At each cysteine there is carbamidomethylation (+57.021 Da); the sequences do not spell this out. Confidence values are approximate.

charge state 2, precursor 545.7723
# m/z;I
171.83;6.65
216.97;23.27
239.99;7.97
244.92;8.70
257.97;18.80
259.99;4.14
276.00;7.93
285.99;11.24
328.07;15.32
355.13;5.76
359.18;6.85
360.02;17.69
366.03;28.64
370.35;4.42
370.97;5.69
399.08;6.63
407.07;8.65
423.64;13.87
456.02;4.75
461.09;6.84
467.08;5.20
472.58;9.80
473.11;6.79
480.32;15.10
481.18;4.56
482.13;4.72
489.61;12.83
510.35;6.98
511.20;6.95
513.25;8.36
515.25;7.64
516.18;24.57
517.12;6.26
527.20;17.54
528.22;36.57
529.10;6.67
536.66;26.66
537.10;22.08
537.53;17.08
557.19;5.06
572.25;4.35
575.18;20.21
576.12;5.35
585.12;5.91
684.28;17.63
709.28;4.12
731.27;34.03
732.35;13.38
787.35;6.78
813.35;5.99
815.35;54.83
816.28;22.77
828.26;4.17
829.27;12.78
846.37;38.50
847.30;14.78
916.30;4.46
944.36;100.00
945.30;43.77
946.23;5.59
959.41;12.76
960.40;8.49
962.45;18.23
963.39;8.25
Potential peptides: {"MLDRPAMEK": 0.99}
Modified residues: none; Elemental formula: C45H79N13O14S2; Theoretical neutral mass: 1089.5311 Da; Bond coverage: 7 of 8; Stretches of unproven order: P5-A6
Fragment assignments:
a2	216.97
b2	244.92
y2	276.00
b3	360.02
y6²⁺	366.03
y3	407.07
y7²⁺	423.64
y4-NH3	461.09
y8²⁺	480.32
b4	516.18
b4 iso1	517.12
p-H2O²⁺	536.66
y5-H2O	557.19
y5	575.18
y5 iso1	576.12
b6	684.28
y6	731.27
y6 iso1	732.35
a7	787.35
b7	815.35
b7 iso1	816.28
y7-H2O	828.26
y7-NH3	829.27
y7	846.37
y7 iso1	847.30
b8	944.36
b8 iso1	945.30
y8	959.41
y8 iso1	960.40

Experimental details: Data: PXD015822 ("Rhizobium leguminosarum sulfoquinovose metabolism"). Sample origin: Rhizobium cf. leguminosarum. Peptides were generated by digestion with trypsin. Acquired on LTQ Orbitrap Elite with CID. Fragment masses are of low resolution, good to about 0.5 m/z.